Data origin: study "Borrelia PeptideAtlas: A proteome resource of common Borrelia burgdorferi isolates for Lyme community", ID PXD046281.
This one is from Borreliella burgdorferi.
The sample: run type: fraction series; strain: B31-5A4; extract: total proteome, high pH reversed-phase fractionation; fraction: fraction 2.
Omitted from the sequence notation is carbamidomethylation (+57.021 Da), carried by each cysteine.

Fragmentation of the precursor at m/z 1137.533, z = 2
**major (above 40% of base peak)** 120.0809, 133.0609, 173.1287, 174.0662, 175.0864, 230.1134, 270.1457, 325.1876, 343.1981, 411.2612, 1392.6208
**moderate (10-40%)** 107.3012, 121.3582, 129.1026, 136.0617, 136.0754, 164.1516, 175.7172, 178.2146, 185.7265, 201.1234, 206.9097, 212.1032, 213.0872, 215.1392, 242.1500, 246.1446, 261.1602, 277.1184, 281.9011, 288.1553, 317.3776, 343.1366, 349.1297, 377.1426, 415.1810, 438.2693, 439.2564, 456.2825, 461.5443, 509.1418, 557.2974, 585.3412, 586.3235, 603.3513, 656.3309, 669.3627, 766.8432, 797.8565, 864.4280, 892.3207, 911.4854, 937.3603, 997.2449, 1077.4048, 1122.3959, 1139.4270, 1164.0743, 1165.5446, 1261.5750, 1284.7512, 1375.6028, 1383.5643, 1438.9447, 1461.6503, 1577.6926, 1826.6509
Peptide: no peptide assigned
Measured neutral mass: 2273.051 Da